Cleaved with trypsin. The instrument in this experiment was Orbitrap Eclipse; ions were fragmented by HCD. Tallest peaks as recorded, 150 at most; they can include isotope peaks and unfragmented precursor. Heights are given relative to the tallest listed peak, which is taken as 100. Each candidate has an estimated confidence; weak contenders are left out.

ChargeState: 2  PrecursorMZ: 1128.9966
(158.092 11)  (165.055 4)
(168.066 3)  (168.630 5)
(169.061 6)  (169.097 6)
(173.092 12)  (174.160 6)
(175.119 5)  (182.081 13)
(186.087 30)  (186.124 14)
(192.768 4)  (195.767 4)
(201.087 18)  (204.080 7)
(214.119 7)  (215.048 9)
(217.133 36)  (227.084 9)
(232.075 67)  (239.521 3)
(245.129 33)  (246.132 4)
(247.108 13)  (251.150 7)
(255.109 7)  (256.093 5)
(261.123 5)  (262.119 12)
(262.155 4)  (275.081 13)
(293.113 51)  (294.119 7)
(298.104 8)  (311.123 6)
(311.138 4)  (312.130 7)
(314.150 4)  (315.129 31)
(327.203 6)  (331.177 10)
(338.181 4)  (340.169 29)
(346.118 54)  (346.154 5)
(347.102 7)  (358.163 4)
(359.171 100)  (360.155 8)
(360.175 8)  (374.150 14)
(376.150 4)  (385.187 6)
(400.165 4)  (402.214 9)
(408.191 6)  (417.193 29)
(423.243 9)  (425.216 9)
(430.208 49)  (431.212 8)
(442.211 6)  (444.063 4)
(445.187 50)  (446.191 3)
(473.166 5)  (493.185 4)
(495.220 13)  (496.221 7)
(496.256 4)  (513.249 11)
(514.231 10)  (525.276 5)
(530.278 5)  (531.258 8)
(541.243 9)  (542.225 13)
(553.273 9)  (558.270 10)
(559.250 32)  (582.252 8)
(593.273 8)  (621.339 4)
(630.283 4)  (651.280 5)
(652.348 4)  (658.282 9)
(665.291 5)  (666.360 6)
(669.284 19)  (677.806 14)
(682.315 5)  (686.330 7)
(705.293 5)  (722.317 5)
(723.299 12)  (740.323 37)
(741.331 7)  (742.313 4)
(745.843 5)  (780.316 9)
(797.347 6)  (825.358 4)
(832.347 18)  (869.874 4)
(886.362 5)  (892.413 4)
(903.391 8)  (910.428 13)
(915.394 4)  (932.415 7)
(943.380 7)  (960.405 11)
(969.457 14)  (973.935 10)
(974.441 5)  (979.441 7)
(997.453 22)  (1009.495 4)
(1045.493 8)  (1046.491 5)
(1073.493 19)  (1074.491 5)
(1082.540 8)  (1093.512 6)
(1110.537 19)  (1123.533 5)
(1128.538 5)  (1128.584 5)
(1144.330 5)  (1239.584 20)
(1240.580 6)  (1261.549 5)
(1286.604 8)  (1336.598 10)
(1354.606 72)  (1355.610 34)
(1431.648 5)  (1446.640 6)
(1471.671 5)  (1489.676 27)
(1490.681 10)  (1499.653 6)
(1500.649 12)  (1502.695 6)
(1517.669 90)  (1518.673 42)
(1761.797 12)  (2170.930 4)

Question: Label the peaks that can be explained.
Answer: 182.08 = y1 +Y, 311.12 = y2 +E, 740.32 = y6, 903.39 = y7 +Y, 232.08 = b2 +AC[Carbamidomethyl], 346.12 = b3 +N, 445.19 = b4 +V, 558.27 = b5 +L, 686.33 = b6 +Q, 997.45 = b9 +SSH, 1110.54 = b10 +L, 1239.58 = b11 +E, 1354.61 = b12 +D, 677.81 = b12++, 1517.67 = b13 +Y, 1761.80 = b15 +PF, 973.94 = b17++ +NA, 293.11 = y2-H2O, 722.32 = y6-H2O, 723.30 = y6-NH3, 886.36 = y7-NH3, 541.24 = b5-NH3, 979.44 = b9-H2O, 1093.51 = b10-NH3, 1336.60 = b12-H2O, 1499.65 = b13-H2O, 1500.65 = b13-NH3, 204.08 = a2, 417.19 = a4, 530.28 = a5, 969.46 = a9, 1082.54 = a10, 1489.68 = a13, 158.09 = NA-CO internal, 173.09 = AE-CO internal, 186.09 = NA internal, 186.12 = NV-CO internal, 201.09 = AE internal, 214.12 = NV internal, 217.13 = PF-CO internal, 245.13 = PF internal, 251.15 = HL internal, 261.12 = YP internal, 262.12 = FN internal, 275.08 = C[Carbamidomethyl]N internal, 294.12 = SSH-H2O internal, 312.13 = SSH internal, 315.13 = NAE internal, 327.20 = NVL internal, 338.18 = SHL internal, 358.16 = LED internal, 359.17 = PFN internal, 374.15 = C[Carbamidomethyl]NV internal, 376.15 = DYP internal, 408.19 = YPF internal, 425.22 = SSHL internal, 430.21 = PFNA internal, 495.22 = HLED internal, 559.25 = PFNAE internal, 246.13 = PF internal iso1, 360.18 = PFN internal iso1, 431.21 = PFNA internal iso1, 446.19 = b4 iso1, 496.22 = HLED internal iso1, 741.33 = y6 iso1, 974.44 = b17++ iso1, 1240.58 = b11 iso1, 1355.61 = b12 iso1, 1490.68 = a13 iso1, 1518.67 = b13 iso1

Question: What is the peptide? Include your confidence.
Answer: AC[Carbamidomethyl]NVLQSSHLEDYPFNAEY - 99%

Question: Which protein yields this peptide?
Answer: Aldo-keto reductase family 1 member B10 (AKR1B10, O60218, Homo sapiens), residues 298 to 316.